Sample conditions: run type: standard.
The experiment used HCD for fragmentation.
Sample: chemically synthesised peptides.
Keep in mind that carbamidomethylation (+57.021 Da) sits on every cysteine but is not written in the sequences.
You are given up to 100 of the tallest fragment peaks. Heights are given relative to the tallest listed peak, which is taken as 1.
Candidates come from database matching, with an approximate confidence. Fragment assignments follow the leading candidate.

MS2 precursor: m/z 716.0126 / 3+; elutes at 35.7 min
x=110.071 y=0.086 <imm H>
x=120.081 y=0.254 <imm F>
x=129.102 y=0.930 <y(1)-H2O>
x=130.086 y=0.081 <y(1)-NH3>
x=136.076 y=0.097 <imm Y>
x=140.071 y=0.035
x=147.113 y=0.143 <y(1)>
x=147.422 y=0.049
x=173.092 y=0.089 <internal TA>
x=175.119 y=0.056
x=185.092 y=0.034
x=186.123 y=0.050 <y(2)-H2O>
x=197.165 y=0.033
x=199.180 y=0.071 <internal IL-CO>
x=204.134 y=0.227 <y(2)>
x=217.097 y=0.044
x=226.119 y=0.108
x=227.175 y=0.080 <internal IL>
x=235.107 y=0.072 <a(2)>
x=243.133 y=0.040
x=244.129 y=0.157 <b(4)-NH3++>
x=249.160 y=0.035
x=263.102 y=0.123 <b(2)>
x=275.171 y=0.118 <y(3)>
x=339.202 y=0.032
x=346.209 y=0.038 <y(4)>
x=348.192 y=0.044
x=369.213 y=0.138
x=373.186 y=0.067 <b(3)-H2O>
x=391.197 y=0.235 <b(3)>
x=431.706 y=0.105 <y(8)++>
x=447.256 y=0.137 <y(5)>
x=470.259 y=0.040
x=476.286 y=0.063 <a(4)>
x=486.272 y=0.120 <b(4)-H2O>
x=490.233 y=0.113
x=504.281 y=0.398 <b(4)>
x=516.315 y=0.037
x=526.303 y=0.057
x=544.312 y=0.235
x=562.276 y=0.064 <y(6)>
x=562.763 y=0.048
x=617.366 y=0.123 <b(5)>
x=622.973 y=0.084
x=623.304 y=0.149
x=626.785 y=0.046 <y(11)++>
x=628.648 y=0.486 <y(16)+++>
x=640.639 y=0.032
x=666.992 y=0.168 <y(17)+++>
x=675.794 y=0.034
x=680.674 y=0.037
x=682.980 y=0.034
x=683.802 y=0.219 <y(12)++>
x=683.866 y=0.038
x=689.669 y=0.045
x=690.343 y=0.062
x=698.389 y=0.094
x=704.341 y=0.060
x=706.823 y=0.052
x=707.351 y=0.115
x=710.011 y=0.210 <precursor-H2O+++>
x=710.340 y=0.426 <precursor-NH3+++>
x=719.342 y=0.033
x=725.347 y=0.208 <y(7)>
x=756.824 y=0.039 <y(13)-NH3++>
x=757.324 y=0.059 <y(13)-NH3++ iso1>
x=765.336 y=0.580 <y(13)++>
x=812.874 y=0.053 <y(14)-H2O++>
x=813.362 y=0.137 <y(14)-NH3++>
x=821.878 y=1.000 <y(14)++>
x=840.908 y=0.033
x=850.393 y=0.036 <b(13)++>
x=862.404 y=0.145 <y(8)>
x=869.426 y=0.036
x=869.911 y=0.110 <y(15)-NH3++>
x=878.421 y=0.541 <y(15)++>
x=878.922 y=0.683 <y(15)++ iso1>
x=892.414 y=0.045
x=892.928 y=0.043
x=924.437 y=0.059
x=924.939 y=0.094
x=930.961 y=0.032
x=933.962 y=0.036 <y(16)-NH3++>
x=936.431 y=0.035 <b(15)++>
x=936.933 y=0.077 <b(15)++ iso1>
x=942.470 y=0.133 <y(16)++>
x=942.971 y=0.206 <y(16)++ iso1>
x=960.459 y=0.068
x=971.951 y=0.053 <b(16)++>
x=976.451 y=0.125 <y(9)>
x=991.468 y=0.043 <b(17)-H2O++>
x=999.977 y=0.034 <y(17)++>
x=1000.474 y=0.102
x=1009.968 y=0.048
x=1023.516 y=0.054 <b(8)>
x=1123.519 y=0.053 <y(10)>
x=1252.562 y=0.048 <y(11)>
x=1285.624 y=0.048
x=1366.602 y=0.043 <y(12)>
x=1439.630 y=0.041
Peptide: FDKILYNEFNHYDTAAGK (0.99)
Modified residues: none | Chemical formula: C99H140N24O30 | Calculated monoisotopic mass: 2145.0167 Da | Mass error: -0.3 ppm | Bonds covered: 17 of 17 | Residues the ladder does not order: none